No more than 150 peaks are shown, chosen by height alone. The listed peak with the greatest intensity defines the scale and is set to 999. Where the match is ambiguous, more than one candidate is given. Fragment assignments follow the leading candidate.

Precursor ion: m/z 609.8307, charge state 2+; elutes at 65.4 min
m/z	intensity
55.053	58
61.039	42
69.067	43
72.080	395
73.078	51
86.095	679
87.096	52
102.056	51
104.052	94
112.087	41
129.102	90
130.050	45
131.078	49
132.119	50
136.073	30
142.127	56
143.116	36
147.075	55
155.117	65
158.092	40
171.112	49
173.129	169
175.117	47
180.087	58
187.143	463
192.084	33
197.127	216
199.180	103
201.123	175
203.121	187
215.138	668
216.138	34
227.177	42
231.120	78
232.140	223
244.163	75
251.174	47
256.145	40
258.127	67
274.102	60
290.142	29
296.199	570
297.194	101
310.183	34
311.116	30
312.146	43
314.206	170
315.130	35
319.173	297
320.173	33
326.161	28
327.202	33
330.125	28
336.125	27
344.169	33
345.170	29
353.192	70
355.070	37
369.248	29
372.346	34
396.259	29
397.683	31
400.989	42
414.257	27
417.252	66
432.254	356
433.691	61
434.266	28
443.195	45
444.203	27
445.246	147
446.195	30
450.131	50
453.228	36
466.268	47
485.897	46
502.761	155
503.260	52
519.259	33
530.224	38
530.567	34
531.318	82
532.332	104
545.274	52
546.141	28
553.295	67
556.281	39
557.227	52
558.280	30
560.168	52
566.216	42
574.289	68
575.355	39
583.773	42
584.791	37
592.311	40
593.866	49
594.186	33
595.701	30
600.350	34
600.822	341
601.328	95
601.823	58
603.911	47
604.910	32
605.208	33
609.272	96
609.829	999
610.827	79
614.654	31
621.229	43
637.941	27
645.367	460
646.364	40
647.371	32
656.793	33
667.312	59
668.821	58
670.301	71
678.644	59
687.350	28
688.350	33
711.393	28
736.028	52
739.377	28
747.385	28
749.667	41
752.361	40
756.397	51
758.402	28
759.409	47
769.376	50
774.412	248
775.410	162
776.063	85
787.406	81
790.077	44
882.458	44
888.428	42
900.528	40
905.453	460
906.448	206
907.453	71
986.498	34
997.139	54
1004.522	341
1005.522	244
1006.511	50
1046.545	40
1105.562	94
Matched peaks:
mz,ion
175.117,y(1)
232.140,y(2)
319.173,y(3)
432.254,y(4)
531.318,y(5)
645.367,y(6)
774.412,y(7)
905.453,y(8)
453.228,y(8)++
1004.522,y(9)
502.761,y(9)++
1105.562,y(10)
215.138,b(2)
314.206,b(3)
445.246,b(4)
574.289,b(5)
787.406,b(7)
158.092,y(1)-NH3
756.397,y(7)-H2O
888.428,y(8)-NH3
986.498,y(9)-H2O
197.127,b(2)-H2O
296.199,b(3)-H2O
556.281,b(5)-H2O
187.143,a(2)
417.252,a(4)
759.409,a(7)
600.822,p-H2O++
609.829,p++
173.129,int TV-CO
201.123,int TV
327.202,int NVL
72.080,imm(V)
86.095,imm(L/I)
104.052,imm(M)
112.087,imm(R-NH3)
503.260,y(9)++ isotope
601.328,p-H2O++ isotope
775.410,y(7) isotope
906.448,y(8) isotope
907.453,y(8) 2nd isotope
1005.522,y(9) isotope
Best hit: LTVMENVLSGR (99%)
Mods: none | Elemental formula: C51H91N15O17S | Precursor mass error: +2.5 ppm | Share of listed intensity explained: 65% | Bonds covered: 10 of 10 | Protein match: Phosphonate ABC transporter ATP-binding protein (phnC2, I3R6I6) | Residues: 94-104 | Organism: Haloferax mediterranei | Order taken from the database: none

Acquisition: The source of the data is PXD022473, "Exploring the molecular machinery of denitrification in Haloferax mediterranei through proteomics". Material from Haloferax mediterranei ATCC 33500 was analysed. The sample: strain: R-4 (ATCC 33500); material: membrane fraction (detergent micelles); genotype: wild type; treatment: anaerobic with 50 mM nitrate (denitrifying); time: 6 days anaerobic incubation; medium: 20% salt water with 0.5% yeast extract; extract: Triton X-100 solubilised membrane proteins; method: reversed-phase peptide LC, positive ESI QTOF, Auto MS/MS. Enzyme used for proteolysis: trypsin. Fragmentation | CID.